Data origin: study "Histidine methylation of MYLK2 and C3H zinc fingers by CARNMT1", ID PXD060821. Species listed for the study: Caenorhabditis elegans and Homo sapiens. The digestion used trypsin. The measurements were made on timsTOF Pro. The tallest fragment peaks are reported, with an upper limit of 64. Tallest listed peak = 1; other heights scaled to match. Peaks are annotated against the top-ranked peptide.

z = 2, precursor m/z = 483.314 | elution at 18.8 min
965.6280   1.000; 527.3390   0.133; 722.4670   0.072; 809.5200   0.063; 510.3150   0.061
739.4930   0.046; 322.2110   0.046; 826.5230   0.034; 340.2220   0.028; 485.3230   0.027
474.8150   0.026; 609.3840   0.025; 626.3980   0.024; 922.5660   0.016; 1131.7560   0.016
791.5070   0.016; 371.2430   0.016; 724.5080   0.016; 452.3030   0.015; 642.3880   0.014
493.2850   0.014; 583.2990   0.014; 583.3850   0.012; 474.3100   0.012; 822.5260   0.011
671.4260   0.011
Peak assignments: 322.2110 (b(3)-H2O) | 340.2220 (b(3)) | 474.3100 (parent-H2O++) | 510.3150 (y(4)-NH3) | 527.3390 (y(4)) | 609.3840 (y(5)-NH3) | 722.4670 (y(6)-NH3) | 739.4930 (y(6)) | 791.5070 (b(7)) | 826.5230 (y(7)) | 965.6280 (parent)
Peptide call: (+26)-LSIVPVRR (prob. 0.85)
Mods: an acetaldehyde adduct on the N-terminus | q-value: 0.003 | Residues whose order the peaks leave open: P5-R7